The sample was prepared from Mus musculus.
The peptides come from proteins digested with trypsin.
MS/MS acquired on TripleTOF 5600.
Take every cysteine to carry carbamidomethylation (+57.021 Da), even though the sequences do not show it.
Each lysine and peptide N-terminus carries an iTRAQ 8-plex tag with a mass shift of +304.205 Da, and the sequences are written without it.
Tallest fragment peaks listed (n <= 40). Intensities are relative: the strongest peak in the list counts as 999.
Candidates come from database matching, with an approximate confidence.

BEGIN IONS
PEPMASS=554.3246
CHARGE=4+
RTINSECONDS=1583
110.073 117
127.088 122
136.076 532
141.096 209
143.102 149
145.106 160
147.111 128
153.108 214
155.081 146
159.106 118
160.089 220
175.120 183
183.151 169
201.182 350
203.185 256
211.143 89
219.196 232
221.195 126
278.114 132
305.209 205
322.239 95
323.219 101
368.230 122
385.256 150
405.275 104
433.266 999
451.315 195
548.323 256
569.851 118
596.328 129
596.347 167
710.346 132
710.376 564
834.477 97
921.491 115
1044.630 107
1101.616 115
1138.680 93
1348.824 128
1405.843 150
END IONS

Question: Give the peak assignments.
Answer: {"y(1)": 175.120, "y(3)": 385.256, "y(4)": 548.323, "y(7)": 1138.680, "y(7)²⁺": 569.851, "y(9)": 1348.824, "y(10)": 1405.843, "b(1)": 433.266, "b(2)": 596.328, "b(3)": 710.376, "y(3)-NH3": 368.230, "a(1)": 405.275, "int(GP-CO)": 127.088, "int(GP)": 155.081, "int(PL-CO)": 183.151, "int(PL)": 211.143, "int(YN)": 278.114, "immonium Y": 136.076}

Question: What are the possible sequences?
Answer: QYNVGPLASKYPLR
Estimated confidence: 99%